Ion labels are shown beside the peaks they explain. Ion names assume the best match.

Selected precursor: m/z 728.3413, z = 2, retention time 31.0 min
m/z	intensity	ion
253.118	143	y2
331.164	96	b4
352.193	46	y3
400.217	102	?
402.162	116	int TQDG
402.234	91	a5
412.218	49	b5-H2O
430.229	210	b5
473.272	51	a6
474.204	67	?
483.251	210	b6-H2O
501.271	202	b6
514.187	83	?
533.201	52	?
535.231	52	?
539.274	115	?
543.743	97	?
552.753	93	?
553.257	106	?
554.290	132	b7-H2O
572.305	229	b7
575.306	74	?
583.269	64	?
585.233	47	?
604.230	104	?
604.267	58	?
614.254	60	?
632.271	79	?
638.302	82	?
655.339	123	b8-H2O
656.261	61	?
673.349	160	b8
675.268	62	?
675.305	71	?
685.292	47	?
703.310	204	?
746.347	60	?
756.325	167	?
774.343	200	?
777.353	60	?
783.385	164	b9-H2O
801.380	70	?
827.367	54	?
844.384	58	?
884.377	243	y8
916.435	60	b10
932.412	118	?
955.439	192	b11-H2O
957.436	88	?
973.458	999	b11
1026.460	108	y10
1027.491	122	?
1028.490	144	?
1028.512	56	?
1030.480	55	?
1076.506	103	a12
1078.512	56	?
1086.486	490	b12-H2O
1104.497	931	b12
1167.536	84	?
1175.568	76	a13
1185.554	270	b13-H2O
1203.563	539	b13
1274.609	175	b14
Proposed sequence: TATGVAATQDGMVAY
Estimated confidence: confident
Chemical formula: C61H98N16O23S | Calculated monoisotopic mass: 1454.6711 Da | Share of listed intensity explained: 66% | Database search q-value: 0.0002 | Protein: TonB-dependent receptor (CCNA_03248, A0A0H3CB68) | Protein positions: 475-489 | Taxon: Caulobacter vibrioides | Observed mass: 1454.668 Da

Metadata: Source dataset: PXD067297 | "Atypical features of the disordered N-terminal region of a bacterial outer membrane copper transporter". The sample material stems from Caulobacter vibrioides NA1000. Sample conditions: strain: NA1000; medium: PYE. Protein digestion was performed with trypsin. The peptides were measured on timsTOF Pro.